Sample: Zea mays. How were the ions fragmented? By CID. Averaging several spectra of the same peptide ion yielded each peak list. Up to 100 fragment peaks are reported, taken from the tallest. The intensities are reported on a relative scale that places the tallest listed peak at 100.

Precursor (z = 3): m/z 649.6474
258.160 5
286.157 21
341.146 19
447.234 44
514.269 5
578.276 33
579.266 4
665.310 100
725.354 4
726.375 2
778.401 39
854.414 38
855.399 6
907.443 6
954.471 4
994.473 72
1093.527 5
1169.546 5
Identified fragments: 447.234 y(4) | 578.276 y(5) | 665.310 y(6) | 778.401 y(7) | 907.443 y(8) | 994.473 y(9) | 1093.527 y(10) | 286.157 b(2) | 514.269 b(4) | 725.354 b(6) | 854.414 b(7) | 1169.546 b(10) | 258.160 a(2) | 341.146 int(PNE)
Proposed sequence: VWLDPNEVSEISMANSR, 0.99
Theoretical neutral mass: 1945.9204 Da | Intensity explained: 96% | Protein's organism: Zea mays